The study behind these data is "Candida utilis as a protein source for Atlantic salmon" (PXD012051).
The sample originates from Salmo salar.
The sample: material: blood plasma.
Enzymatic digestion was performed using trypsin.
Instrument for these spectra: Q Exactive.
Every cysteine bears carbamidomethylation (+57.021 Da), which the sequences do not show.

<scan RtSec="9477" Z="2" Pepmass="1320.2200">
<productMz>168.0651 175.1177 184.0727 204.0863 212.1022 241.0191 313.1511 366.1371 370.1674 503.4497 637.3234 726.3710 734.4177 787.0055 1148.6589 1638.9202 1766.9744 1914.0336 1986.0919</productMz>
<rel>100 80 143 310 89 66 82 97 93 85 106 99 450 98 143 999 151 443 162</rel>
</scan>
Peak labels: 175.1177 y1 +R, 734.4177 y6, 1148.6589 y10, 1638.9202 y14, 1766.9744 y15 +Q, 1914.0336 y16 +F, 726.3710 b8, 637.3234 b7-H2O, 212.1022 internal PN, 313.1511 internal PNT, 370.1674 internal PNTG
Proposed sequence: APNTGLTAFQPFFVSLTLPYSVIR
Est. probability: 90%
Share of listed intensity explained: 72%
Residues whose order the peaks leave open: A1-A8, P11-V14, S15-L18, P19-I23